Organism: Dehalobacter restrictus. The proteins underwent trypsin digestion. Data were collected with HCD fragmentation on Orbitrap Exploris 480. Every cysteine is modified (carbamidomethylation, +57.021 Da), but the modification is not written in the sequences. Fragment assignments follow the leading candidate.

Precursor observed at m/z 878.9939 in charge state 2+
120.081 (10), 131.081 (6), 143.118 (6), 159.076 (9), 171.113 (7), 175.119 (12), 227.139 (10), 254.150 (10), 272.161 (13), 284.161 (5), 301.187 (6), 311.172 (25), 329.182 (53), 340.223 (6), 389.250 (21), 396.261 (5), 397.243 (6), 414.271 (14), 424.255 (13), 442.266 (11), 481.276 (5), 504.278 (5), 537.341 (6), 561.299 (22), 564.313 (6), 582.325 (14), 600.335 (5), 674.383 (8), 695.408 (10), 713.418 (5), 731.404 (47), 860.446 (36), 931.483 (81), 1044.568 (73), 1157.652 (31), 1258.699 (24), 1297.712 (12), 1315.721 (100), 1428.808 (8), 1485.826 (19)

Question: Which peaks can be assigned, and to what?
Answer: 1315.721 is y13, 931.483 is y9, 1044.568 is y10, 329.182 is b4, 731.404 is y7, 860.446 is y8, 1157.652 is y11, 311.172 is b4-H2O, 1258.699 is y12, 561.299 is y5, 389.250 is y3, 1485.826 is y15, 582.325 is b7-H2O, 414.271 is a5, 272.161 is b3, 424.255 is b5-H2O, 175.119 is y1, 1297.712 is y13-H2O, 442.266 is b5, 695.408 is b8-H2O, 254.150 is b3-H2O, 159.076 is b2, 1428.808 is y14, 674.383 is y6, 171.113 is internal IG, 143.118 is internal IG-CO, 131.081 is a2, 301.187 is a4, 600.335 is b7, 504.278 is y4, 481.276 is b6-H2O, 713.418 is b8

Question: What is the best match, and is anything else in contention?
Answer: SAIGIGTLLAEGIGDTIR
Confidence: secure, 99%

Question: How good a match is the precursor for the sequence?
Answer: The error is +0.1 ppm, given a calculated m/z of 878.9938.

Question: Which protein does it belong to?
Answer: 4-hydroxy-3-methylbut-2-en-1-yl diphosphate synthase (flavodoxin) (ispG, A0A857DG00), residues 214 to 231.

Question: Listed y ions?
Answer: y1, y3, y4, y5, y6, y7, y8, y9, y10, y11, y12, y13, y14 and y15.